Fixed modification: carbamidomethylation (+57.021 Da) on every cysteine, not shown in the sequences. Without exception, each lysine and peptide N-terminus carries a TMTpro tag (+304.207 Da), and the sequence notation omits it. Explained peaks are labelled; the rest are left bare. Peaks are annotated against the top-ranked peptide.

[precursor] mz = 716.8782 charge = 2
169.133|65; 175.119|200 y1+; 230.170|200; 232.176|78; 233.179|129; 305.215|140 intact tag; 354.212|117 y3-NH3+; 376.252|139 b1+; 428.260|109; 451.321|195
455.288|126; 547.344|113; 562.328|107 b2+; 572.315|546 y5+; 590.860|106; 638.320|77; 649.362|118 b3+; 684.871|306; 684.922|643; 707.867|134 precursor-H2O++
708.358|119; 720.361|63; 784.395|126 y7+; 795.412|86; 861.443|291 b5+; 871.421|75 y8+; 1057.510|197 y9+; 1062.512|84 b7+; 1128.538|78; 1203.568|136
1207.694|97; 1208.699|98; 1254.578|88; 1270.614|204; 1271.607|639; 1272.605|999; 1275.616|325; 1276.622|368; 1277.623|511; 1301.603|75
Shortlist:
  AWSPDNSPVR, probability 99%
Calculated mass: 1431.7431 Da
Explained intensity: 27%
Bond coverage: 6 of 9
Protein match: Twinfilin-2 (Twf2, Q9Z0P5)
Location: 87-96
Taxon: Mus musculus
Precursor neutral mass: 1431.742 Da
Termini: one end was not made by the enzyme
Residues whose order the peaks leave open: P4-D5, N6-S7, P8-V9

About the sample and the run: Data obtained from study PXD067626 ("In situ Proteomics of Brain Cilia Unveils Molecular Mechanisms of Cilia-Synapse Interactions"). Sample: Mus musculus. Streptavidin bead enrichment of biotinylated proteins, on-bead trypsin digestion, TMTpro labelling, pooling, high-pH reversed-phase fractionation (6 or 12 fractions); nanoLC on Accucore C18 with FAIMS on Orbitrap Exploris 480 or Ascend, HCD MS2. Conditions of this sample: extract: streptavidin-enriched biotinylated proteins; fraction: fraction 6. The proteins had been digested by trypsin. The technique used to fragment the peptides was HCD.